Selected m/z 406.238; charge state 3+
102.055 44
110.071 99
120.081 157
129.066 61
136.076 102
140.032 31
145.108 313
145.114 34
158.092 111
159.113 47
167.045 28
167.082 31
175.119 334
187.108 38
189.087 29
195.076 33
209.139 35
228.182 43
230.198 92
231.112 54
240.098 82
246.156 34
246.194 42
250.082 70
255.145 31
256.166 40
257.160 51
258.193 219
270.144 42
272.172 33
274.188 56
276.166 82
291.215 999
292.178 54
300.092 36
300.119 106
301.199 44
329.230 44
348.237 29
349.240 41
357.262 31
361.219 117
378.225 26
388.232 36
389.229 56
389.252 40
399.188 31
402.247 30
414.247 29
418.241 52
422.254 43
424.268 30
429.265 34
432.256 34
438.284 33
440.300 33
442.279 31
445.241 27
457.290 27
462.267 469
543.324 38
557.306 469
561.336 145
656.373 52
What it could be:
1. (itraq4)-LPSDVVTSVR (high, 99%)
Formula: C50[13C]3H93N14[15N]O17; Cleavages seen: 8 of 9; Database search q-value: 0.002; From protein: Ornithine aminotransferase, mitochondrial (Oat, P29758); Observed mass: 1215.692 Da; Order not fixed by the main ion series: P2-S3
What each peak is: 462.27 [y4], 557.31 [b4], 175.12 [y1], 145.11 [tag ion], 258.19 [b1], 561.34 [y5], 361.22 [y3], 158.09 [y1-17], 300.12 [int PSD], 230.20 [a1], 274.19 [y2], 656.37 [b5], 257.16 [y2-17], 543.32 [y5-18], 399.19 [int PSDV], 442.28 [b3], 424.27 [b3-18], 445.24 [y4-17]

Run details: The biological source of the sample is Mus musculus. Conditions of this sample: material: sperm; itraq mix: Cmtm4 knockout and wild type. Protease used: trypsin. The measurements were made on Q Exactive.